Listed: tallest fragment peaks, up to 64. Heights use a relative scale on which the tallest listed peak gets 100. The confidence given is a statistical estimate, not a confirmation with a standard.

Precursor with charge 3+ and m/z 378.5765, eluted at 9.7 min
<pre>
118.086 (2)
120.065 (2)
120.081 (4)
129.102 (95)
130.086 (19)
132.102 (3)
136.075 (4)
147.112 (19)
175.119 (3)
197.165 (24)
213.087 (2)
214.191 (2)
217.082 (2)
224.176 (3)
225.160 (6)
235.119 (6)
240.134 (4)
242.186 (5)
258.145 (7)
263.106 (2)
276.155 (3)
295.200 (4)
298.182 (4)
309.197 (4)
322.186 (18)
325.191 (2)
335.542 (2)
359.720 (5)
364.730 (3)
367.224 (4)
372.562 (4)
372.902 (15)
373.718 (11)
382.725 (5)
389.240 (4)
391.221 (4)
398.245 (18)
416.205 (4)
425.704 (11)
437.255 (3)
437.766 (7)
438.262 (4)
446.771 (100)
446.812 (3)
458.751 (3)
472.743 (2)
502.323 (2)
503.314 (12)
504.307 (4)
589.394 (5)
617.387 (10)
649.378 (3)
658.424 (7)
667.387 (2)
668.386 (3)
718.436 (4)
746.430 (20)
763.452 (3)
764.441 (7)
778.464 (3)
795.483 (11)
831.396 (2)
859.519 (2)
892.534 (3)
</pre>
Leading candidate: KLPHRLIEK (confidence 0.99)
Theoretical neutral mass: 1132.7081 Da; Mass error: -0.3 ppm; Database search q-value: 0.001
Peak identities: 147.11 -> y1 | 276.16 -> y2 | 389.24 -> y3 | 502.32 -> y4 | 658.42 -> y5 | 795.48 -> y6 | 398.25 -> y6²⁺ | 892.53 -> y7 | 446.77 -> y7²⁺ | 298.18 -> y7³⁺ | 503.31 -> y8²⁺ | 242.19 -> b2 | 129.10 -> y1-H2O | 130.09 -> y1-NH3 | 258.15 -> y2-H2O | 437.77 -> y7-H2O²⁺ | 438.26 -> y7-NH3²⁺ | 224.18 -> b2-H2O | 225.16 -> b2-NH3 | 364.73 -> b6-NH3²⁺ | 214.19 -> a2 | 372.90 -> precursor-NH3³⁺ | 235.12 -> int PH | 391.22 -> int PHR | 504.31 -> int LPHR | 617.39 -> int PHRLI | 746.43 -> int PHRLIE

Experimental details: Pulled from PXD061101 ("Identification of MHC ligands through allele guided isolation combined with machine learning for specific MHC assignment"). Biological source: Homo sapiens. Recorded for this sample: strain: LP-1; material: cell line MHC class I immunopeptides; extract: sequential acetonitrile elution (mix). The workflow contained no protease digestion step. Which instrument and fragmentation? Q Exactive and HCD.